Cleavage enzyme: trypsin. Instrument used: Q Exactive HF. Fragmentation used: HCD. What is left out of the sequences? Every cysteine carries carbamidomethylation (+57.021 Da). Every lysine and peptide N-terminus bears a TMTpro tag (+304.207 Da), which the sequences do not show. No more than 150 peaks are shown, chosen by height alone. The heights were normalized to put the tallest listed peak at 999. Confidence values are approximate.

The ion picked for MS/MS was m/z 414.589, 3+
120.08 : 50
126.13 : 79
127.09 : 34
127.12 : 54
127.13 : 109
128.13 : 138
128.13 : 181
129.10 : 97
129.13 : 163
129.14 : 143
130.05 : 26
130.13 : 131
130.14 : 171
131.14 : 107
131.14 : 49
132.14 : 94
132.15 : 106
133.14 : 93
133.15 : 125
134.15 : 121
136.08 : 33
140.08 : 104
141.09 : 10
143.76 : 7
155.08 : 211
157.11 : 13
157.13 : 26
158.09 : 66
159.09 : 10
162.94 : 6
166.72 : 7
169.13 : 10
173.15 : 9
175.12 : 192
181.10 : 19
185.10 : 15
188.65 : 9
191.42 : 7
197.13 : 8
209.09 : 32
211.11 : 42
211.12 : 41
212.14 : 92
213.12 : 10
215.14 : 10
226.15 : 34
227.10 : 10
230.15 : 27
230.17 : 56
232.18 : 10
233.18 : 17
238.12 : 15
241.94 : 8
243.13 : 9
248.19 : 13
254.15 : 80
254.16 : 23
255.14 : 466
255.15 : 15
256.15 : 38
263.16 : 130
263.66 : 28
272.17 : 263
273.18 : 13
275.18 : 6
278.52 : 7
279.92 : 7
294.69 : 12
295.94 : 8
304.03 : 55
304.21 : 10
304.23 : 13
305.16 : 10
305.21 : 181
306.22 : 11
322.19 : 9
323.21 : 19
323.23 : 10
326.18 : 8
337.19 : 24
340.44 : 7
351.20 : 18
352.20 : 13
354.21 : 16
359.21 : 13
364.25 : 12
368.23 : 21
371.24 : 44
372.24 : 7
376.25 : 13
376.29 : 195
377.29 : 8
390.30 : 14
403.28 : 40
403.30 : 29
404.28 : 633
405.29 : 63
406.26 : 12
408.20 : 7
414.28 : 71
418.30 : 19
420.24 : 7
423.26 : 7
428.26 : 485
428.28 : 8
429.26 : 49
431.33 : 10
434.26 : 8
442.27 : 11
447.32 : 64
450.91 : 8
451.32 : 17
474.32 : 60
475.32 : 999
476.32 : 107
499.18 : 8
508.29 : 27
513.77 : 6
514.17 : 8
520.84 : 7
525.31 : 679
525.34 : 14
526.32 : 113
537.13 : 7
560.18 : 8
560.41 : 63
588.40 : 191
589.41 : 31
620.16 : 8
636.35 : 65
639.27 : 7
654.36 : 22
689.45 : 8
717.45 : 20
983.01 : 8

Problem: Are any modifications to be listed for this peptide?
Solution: No, there is none to report.

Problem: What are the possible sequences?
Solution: VAIEPGVPR
Match confidence: confident
Runners-up: none

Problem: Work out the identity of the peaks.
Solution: 126.13: reporter ion | 127.09: internal PG-28 | 127.12: reporter ion | 127.13: reporter ion | 128.13: reporter ion | 128.13: reporter ion | 129.13: reporter ion | 129.14: reporter ion | 130.13: reporter ion | 130.14: reporter ion | 131.14: reporter ion | 131.14: reporter ion | 132.14: reporter ion | 132.15: reporter ion | 133.14: reporter ion | 133.15: reporter ion | 134.15: reporter ion | 155.08: internal PG | 157.11: y1-18 | 158.09: y1-17 | 169.13: internal VP-28 | 175.12: y1 | 197.13: internal VP | 209.09: internal EP-18 | 215.14: internal IE-28 | 227.10: internal EP | 243.13: internal IE | 254.15: internal PGV | 254.16: y2-18 | 255.14: y2-17 | 255.15: internal PGV isotope | 256.15: y2-17 isotope | 263.16: y5^2 | 263.66: y5^2 isotope | 272.17: y2 | 273.18: y2 isotope | 305.21: tag ion | 306.22: tag ion isotope | 351.20: internal PGVP | 354.21: y3-17 | 371.24: y3 | 372.24: y3 isotope | 376.29: a1 | 377.29: a1 isotope | 404.28: b1 | 405.29: b1 isotope | 428.26: y4 | 429.26: y4 isotope | 447.32: a2 | 475.32: b2 | 476.32: b2 isotope | 508.29: y5-17 | 525.31: y5 | 526.32: y5 isotope | 560.41: a3 | 588.40: b3 | 589.41: b3 isotope | 636.35: y6-18 | 654.36: y6 | 689.45: a4 | 717.45: b4

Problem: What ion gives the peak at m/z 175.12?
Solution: m/z 175.12 is identified as y1, representing the last residue (R), charge 1+.